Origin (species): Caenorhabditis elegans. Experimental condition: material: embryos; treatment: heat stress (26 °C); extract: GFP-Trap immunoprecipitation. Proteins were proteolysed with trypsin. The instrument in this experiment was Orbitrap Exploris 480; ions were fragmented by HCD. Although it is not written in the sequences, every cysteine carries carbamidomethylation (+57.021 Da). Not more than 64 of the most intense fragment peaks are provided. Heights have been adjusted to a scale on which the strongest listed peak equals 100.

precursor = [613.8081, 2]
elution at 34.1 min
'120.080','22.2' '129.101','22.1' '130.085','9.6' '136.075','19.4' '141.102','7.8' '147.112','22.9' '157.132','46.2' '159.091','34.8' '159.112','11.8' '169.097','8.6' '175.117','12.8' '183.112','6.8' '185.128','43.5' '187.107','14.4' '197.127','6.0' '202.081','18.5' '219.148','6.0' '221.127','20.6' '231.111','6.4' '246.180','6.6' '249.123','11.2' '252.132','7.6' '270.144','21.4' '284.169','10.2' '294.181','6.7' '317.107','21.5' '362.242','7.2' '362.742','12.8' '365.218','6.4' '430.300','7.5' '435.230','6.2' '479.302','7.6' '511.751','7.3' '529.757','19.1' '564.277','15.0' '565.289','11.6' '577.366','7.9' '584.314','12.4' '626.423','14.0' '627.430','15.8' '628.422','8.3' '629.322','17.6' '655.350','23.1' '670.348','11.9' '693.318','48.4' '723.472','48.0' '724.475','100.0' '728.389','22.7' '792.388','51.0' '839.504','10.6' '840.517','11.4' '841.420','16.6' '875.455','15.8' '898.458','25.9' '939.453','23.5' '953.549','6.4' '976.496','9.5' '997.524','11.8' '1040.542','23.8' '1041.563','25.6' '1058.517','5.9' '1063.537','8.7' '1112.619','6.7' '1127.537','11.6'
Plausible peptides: {"VSTFVEEM[+15.9949]LR": "firm, 99%"}
Modifications: oxidation on M8; Formula: C53H87N13O18S; Share of listed intensity explained: 24%; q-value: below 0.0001; Taxon: Caenorhabditis elegans; Measured neutral mass: 1225.602 Da; Order taken from the database: F4-V5, M8-L9
Fragment annotation:
ion	m/z
y1	175.117
y3	435.230
y4	564.277
y5	693.318
y7	939.453
y9	1127.537
b2	187.107
y5-64	629.322
y6-64	728.389
y7-64	875.455
y8-18(2+)	511.751
y9-64	1063.537
b2-18	169.097
b3-18	270.144
a2	159.112
imm(F)	120.080